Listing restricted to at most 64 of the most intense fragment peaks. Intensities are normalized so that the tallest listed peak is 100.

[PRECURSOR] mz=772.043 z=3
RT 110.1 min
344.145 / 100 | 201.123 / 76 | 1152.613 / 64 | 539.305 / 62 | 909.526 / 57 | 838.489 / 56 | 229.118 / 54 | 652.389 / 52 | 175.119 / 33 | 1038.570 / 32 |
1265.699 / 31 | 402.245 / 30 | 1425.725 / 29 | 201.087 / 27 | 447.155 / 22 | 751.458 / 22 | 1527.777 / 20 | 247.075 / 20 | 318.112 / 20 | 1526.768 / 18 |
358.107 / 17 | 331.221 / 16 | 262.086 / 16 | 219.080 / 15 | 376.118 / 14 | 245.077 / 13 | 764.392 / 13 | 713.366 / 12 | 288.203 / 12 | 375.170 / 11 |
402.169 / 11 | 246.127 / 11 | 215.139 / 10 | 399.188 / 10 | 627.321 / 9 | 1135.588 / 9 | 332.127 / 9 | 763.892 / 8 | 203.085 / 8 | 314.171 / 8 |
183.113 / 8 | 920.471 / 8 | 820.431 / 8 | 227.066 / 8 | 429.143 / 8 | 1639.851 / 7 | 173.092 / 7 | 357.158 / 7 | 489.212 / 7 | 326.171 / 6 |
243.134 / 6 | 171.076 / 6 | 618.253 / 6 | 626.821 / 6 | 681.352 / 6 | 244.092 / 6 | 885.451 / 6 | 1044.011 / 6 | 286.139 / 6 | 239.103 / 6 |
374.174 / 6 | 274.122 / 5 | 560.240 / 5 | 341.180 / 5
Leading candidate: VEDMAELTC[+57.0215]LNEASVLHNIR
Conf.: 0.99
Calculated monoisotopic mass: 2313.1093 Da; Bonds covered: 17 of 19; Taxon: Dicentrarchus labrax; Residues the ladder does not order: V1-E2, A5-E6
Explained peaks:
- 175.12: y1
- 288.20: y2
- 402.25: y3
- 539.31: y4
- 652.39: y5
- 751.46: y6
- 838.49: y7
- 909.53: y8
- 1038.57: y9
- 1152.61: y10
- 1265.70: y11
- 1425.73: y12
- 713.37: y12²⁺
- 1526.77: y13
- 763.89: y13²⁺
- 1639.85: y14
- 820.43: y14²⁺
- 920.47: y16²⁺
- 229.12: b2
- 344.15: b3
- 1135.59: y10-NH3
- 201.12: a2
- 173.09: int AE-CO
- 201.09: int AE
- 203.09: int MA
- 215.14: int LT
- 219.08: int DM-CO
- 227.07: int ED-H2O
- 243.13: int EL
- 244.09: int NE
- 245.08: int ED
- 246.13: int C[+57.0215]L-CO
- 247.08: int DM
- 262.09: int TC[+57.0215]
- 274.12: int C[+57.0215]L
- 314.17: int AEL
- 318.11: int DMA
- 332.13: int MAE
- 357.16: int LTC[+57.0215]-H2O
- 358.11: int EDM-H2O
- 375.17: int LTC[+57.0215]
- 376.12: int EDM
- 447.16: int EDMA
- 489.21: int TC[+57.0215]LN
- 764.39: y13²⁺ M+1
- 1527.78: y13 M+1

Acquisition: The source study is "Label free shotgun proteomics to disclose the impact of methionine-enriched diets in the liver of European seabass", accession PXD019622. Derived from Dicentrarchus labrax. Conditions of this sample: material: liver; time: 85 days of feeding. Digestion of the proteins employed trypsin. The spectra were recorded on Q Exactive.